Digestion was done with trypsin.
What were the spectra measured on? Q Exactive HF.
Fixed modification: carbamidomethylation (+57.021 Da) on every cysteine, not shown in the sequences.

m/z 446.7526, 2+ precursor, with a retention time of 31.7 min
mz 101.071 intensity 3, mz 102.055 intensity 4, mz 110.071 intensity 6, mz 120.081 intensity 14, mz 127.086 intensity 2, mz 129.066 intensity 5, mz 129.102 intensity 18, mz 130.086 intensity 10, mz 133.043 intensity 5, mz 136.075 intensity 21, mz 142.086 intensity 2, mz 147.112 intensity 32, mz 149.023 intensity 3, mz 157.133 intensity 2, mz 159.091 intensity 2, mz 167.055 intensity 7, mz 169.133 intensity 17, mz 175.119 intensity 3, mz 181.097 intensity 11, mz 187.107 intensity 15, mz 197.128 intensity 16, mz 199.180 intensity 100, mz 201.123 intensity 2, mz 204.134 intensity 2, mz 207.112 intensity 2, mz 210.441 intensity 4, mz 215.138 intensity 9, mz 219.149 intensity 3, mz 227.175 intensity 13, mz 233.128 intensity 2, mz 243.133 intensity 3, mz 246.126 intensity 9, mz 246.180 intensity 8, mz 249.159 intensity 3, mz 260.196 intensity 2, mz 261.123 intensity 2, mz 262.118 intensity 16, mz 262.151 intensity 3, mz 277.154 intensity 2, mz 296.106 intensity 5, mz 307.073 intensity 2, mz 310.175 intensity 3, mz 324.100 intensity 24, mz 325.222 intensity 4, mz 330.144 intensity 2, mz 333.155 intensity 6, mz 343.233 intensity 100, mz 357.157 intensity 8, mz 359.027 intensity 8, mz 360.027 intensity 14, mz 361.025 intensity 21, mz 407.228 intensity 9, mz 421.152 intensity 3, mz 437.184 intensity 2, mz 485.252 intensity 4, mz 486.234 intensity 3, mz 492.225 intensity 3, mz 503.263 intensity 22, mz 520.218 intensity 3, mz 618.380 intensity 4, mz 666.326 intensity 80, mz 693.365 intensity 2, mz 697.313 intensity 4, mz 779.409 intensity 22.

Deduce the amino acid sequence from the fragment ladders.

The precursor appears at m/z 446.7526 with charge 2+; its neutral mass is 891.491 Da.

y ions read from the C-terminal end; the starting point is water plus a proton (19.018):
y1 147.112: +128.094 = K
y2 246.180: +99.068 = V
y3 343.233: +97.053 = P
y4 503.263: +160.030 = C(+57.02)
y5 666.326: +163.063 = Y
y6 779.409: +113.083 = L/I
Last y ion to MH+: 113.09 = L/I

Match: LIYCPVK, calculated mass 891.489 Da. The ladders do not distinguish L from I.

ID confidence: 99%
Explained peaks: y1-H2O+ = 129.102, y1-NH3+ = 130.086, imm(C(cam)) = 133.043, imm(Y) = 136.075, y1+ = 147.112, internal-PV-CO = 169.133, internal-PV = 197.128, a2+ = 199.180, b2+ = 227.175, y2+ = 246.180, internal-IY-CO = 249.159, internal-IY = 277.154, internal-YC-CO = 296.106, internal-YC = 324.100, y3-H2O+ = 325.222, y3+ = 343.233, internal-CPV = 357.157, internal-YCP = 421.152, internal-IYC = 437.184, y4-H2O+ = 485.252, y4-NH3+ = 486.234, y4+ = 503.263, internal-YCPV = 520.218, y5+ = 666.326, y6+ = 779.409